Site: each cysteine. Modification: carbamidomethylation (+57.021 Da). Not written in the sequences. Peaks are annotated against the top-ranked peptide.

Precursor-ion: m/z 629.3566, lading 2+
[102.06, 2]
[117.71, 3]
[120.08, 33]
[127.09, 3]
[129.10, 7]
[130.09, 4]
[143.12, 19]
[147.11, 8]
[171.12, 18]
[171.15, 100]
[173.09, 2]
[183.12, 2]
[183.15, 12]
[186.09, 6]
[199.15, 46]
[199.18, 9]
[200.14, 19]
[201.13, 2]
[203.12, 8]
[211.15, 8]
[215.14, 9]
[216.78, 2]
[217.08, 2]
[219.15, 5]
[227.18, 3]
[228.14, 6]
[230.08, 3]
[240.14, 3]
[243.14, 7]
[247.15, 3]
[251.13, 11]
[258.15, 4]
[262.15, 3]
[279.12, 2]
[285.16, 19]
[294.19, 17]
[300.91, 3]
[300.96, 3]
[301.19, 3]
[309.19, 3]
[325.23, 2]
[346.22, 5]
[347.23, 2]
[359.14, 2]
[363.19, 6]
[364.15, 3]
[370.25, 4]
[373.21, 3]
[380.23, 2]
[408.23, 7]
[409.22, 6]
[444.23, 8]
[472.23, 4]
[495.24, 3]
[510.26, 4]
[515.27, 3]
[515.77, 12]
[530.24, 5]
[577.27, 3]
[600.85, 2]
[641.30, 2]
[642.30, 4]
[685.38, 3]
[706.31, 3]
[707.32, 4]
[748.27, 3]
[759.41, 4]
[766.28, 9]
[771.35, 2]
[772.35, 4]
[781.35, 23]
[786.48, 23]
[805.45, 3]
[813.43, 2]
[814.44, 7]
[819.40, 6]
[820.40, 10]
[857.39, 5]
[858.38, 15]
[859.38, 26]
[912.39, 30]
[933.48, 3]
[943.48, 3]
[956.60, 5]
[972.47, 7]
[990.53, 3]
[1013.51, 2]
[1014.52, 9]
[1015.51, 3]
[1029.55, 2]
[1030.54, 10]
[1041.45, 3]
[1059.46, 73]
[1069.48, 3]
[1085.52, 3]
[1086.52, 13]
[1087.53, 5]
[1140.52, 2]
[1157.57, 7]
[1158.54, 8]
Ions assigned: y1 = 147.11; y3 = 347.23; y7 = 786.48; y9 = 956.60; y11++ = 600.85; b4 = 359.14; b5 = 472.23; y1-H2O = 129.10; y1-NH3 = 130.09; b5-CH4SO = 408.23; a2 = 127.09; a5 = 444.23
Call: GPM[Oxidation]GLPQLTSIK (confidence 0.90)
PTMs: oxidation on M3
Molecular formula: C55H96N14O17S
Calculated monoisotopic mass: 1256.6799 Da
Backbone bonds with an ion: 6 of 11
Protein match: Gamma-glutamyl phosphate reductase (proA, A0A2X0QBY5)
Protein positions: 393-404
Species: Brochothrix thermosphacta
Stretches of unproven order: P2-M3, P6-T9, S10-I11
Likely interfering peptide: VANISEFMSEK, charge 2, m/z 627.81; its peaks: b2 = 171.12; b3 = 285.16; y3 = 363.19; y5 = 641.30; y7 = 857.39

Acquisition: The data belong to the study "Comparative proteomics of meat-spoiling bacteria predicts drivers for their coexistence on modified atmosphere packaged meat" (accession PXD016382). The sample: material: bacterial cells; medium: meat simulation medium; time: exponential growth phase. Proteolysis: trypsin. Spectra were recorded on Q Exactive HF-X using HCD fragmentation.